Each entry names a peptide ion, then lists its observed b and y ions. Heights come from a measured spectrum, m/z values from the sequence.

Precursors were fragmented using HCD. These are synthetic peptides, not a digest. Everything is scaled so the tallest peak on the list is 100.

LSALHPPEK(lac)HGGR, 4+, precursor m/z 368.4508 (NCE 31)
175.12 15 y1
201.12 5 b2
213.61 5 y4++
232.14 3 y2
261.66 1 b5++
272.16 2 b3
289.16 19 y3
313.67 15 y5++
317.17 7 y8+++
349.19 1 b9+++
362.85 16 y9+++
378.19 1 y6++
385.24 1 b4
400.55 2 y10+++
423.23 5 b8++
424.23 3 y11+++
426.22 13 y4
426.72 26 y7++
432.89 2 b12+++
453.24 41 y12+++
475.25 100 y8++
543.78 3 y9++
600.32 1 y10++
619.36 1 b6
626.34 2 y5
635.84 4 y11++
755.38 2 y6
845.45 1 b8
852.43 9 y7
949.48 6 y8

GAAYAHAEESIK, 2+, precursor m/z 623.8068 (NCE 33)
129.07 31 b2
147.11 60 y1
200.10 49 b3
260.20 14 y2
347.23 21 y3
363.17 14 b4
407.21 47 y7++
434.20 6 b5
442.73 26 y8++
476.27 14 y4
524.26 31 y9++
550.75 10 b11++
559.78 37 y10++
571.26 19 b6
595.30 5 y11++
605.31 26 y5
642.30 14 b7
676.35 68 y6
771.34 10 b8
813.41 100 y7
884.45 74 y8
900.38 15 b9
987.42 27 b10
1047.51 23 y9
1100.50 5 b11
1118.55 15 y10

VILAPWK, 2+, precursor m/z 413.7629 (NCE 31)
147.11 6 y1
213.16 40 b2
251.14 1 y4++
307.69 1 y5++
326.24 4 b3
333.19 13 y2
364.23 1 y6++
397.28 1 b4
430.24 100 y3
501.28 31 y4
614.37 99 y5
727.45 13 y6